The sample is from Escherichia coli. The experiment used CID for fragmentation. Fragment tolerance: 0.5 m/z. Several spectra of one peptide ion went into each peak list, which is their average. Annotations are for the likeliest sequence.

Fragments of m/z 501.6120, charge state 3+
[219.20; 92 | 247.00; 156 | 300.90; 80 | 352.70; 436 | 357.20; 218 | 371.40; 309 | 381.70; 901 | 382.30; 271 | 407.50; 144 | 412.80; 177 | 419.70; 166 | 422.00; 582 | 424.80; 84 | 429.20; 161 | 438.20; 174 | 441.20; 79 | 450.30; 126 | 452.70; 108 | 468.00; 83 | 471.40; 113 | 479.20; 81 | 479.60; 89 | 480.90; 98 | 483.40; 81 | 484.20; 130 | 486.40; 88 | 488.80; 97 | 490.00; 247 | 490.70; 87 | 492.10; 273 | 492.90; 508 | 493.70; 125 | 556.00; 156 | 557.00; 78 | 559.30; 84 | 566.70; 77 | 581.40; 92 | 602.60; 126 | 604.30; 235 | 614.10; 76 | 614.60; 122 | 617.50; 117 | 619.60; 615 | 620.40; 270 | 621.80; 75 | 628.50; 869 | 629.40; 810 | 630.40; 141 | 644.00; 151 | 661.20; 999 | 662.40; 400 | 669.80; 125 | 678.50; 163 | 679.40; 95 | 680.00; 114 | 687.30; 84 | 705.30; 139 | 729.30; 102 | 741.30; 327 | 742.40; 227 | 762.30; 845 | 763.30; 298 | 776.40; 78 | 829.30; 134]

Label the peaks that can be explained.
247.00 -> b(2), 357.20 -> b(3)-H2O or y(3)-NH3, 371.40 -> b(7)++, 381.70 -> y(7)++, 422.00 -> b(8)++, 438.20 -> y(8)++, 441.20 -> b(9)-H2O++, 450.30 -> b(9)++, 604.30 -> y(5), 628.50 -> b(6) or y(12)++, 661.20 -> y(6), 678.50 -> y(13)++, 741.30 -> b(7), 762.30 -> y(7), 763.30 -> y(7) iso1

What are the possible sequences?
FVKPGVITGDDVQK (0.99)